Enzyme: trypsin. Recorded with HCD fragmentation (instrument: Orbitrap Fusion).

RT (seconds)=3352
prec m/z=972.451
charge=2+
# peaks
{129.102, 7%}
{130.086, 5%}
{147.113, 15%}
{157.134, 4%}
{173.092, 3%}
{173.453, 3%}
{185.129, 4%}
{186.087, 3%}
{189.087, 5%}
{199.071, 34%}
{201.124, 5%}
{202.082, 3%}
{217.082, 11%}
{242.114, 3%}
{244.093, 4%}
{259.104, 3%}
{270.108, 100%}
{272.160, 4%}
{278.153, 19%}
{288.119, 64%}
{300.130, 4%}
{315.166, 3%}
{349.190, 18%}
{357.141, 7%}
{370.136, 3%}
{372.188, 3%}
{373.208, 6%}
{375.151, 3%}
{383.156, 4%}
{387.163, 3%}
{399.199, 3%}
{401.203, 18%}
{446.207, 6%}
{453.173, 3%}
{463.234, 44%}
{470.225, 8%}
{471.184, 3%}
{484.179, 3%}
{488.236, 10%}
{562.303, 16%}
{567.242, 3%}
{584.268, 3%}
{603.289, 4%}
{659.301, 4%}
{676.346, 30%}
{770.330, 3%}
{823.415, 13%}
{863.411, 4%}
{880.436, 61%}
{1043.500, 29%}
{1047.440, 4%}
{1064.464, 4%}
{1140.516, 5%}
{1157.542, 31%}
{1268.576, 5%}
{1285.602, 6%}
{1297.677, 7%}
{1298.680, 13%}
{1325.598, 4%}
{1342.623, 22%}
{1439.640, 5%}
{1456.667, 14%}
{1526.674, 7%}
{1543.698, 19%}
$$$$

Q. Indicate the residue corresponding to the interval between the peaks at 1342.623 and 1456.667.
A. The spacing of 114.044 matches asparagine (N), whose residue mass is 114.043.

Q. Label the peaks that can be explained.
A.
ion	m/z
y1-H2O	129.102
y1-NH3	130.086
y1	147.113
internal AL-CO	157.134
internal TA	173.092
internal AL	185.129
internal GQ	186.087
a2	189.087
b2-H2O	199.071
internal LS	201.124
internal SN	202.082
b2	217.082
internal SNG	259.104
b3-H2O	270.108
internal ALS	272.160
y2	278.153
b3	288.119
internal NGQ	300.130
internal LSN	315.166
y3	349.190
internal LSNG	372.188
a4	373.208
internal SNGQ	387.163
internal NVNA	399.199
b4	401.203
y4-NH3	446.207
y4	463.234
b5-H2O	470.225
b5	488.236
y5	562.303
b6-H2O	584.268
b7	659.301
y6	676.346
b8-NH3	770.330
y7	823.415
y8-NH3	863.411
y8	880.436
y9	1043.500
b10-NH3	1047.440
b10	1064.464
y10-NH3	1140.516
y10	1157.542
y11	1285.602
y12-NH3	1325.598
y12	1342.623
y13-NH3	1439.640
y13	1456.667
y14-NH3	1526.674
y14	1543.698

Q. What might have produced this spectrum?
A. DTALSNGQNYGFNVNAMK 0.99

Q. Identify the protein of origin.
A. L-proline glycine betaine binding ABC transporter protein ProX (proX, A0AA86AIF1, Sulfurospirillum multivorans), residues 246 to 263.

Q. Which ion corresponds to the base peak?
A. m/z 270.108 is due to b3-H2O, that is, the first 3 residues (DTA), charge 1+ after loss of water.

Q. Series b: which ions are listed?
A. b2, b3, b4, b5, b7 and b10.

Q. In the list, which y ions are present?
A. y1, y2, y3, y4, y5, y6, y7, y8, y9, y10, y11, y12, y13 and y14.